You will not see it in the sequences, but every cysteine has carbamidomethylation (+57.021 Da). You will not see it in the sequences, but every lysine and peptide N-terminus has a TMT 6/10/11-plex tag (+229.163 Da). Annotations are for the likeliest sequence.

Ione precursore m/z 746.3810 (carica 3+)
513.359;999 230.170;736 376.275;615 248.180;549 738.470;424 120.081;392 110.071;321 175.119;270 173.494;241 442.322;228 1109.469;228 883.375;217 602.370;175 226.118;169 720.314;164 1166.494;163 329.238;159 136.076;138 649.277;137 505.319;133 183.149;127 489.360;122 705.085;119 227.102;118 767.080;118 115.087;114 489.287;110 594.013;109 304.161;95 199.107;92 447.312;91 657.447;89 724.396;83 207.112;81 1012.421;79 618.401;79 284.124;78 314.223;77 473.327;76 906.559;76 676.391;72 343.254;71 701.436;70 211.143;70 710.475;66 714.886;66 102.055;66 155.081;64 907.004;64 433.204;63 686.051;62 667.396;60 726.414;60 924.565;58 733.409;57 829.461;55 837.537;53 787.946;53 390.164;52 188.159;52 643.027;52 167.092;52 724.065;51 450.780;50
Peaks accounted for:
175.119  y1
304.161  y2
433.204  y3
649.277  y5
720.314  y6
883.375  y7
1012.421  y8
1109.469  y9
1166.494  y10
329.238  b1
442.322  b2
513.359  b3
738.470  b5
837.537  b6
924.565  b7
906.559  b7-H2O
710.475  a5
155.081  int GP
199.107  int PE-CO
226.118  int PQ
227.102  int PE
284.124  int GPE
390.164  int PEY
102.055  E immonium
120.081  F immonium
136.076  Y immonium
230.170  whole tag
Top hit: VLAPQVSFGPEYASEEER
Probability correct: 99%
Precursor error: -0.1 ppm
Cleavages seen: 15 of 17
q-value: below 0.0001
Observed mass: 2236.121 Da

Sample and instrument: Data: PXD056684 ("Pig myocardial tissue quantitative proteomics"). This sample is of Sus scrofa domesticus origin. Sample conditions: strain: Large White; material: myocardial tissue. Digestion protease: trypsin. The spectra come from Orbitrap Fusion, and fragmentation was by HCD.